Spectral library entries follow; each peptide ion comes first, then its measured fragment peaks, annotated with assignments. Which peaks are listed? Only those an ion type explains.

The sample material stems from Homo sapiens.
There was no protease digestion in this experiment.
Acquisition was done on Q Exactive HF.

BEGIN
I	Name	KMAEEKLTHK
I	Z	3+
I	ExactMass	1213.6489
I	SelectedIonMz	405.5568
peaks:
84.045/10 <imm(E-H2O)>,84.081/100 <imm(K-NH3)>,86.097/5 <imm(L/I)>,101.108/3 <a_1>,102.055/7 <imm(E)>,
104.053/7 <imm(M)>,110.071/9 <imm(H)>,129.102/58 <y_1-H2O>,130.086/12 <y_1-NH3>,147.113/10 <y_1>,
243.116/4 <b_2-NH3>,266.161/2 <y_2-H2O>,284.171/5 <y_2>,352.198/2 <internal-LTH>,367.209/4 <y_3-H2O>,
369.217/8 <y_6-H2O^2>,378.223/2 <y_6^2>,385.219/9 <y_3>,399.552/2 <p-H2O^3>,433.740/2 <y_7-H2O^2>,
443.195/4 <b_4-NH3>,480.293/9 <y_4-H2O>,498.302/12 <y_4>,535.273/2 <y_9-NH3^2>,626.397/3 <y_5>,
755.439/2 <y_6>,884.480/9 <y_7>,937.506/5 <y_8-H2O>,955.523/15 <y_8>,1068.550/15 <b_9>,
1086.560/40 <y_9>
END
How sure: 99%